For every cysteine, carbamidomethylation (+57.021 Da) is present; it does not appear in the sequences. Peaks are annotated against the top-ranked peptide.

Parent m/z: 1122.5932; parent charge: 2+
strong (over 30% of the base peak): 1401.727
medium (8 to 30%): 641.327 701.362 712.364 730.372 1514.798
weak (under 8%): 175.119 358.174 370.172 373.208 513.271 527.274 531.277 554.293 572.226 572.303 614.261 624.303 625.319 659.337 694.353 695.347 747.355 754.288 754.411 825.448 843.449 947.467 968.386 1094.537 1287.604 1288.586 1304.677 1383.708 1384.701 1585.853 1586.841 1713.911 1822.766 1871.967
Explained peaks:
y1+	175.119
y4+	527.274
y6+	747.355
y8+	947.467
y9+	1094.537
y11+	1304.677
y12+	1401.727
y12++	701.362
y13+	1514.798
y14+	1585.853
y15+	1713.911
y17+	1871.967
b4+	373.208
b6+	531.277
b7+	659.337
b8+	730.372
b9+	843.449
y12-H2O+	1383.708
y12-NH3+	1384.701
b6-H2O+	513.271
b7-H2O+	641.327
b8-H2O+	712.364
b9-H2O+	825.448
int. GTQA	358.174
Top hit: ASLTGTQALPPLFSLGYHQSR
Match confidence: 99%
Modified residues: none; Chemical formula: C101H158N28O30; Calculated mass: 2243.1699 Da; Precursor mass error: +0.9 ppm; Share of listed intensity explained: 86%; Species: Homo sapiens; Neutral mass: 2243.172 Da

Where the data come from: The sample material stems from Homo sapiens. Sample details: run type: fraction series; strain: Hep3B; material: cells; health: hepatocellular carcinoma; method: Q Exactive, data-dependent LC-MS/MS; fraction: fraction 20. Fragmentation was carried out by HCD.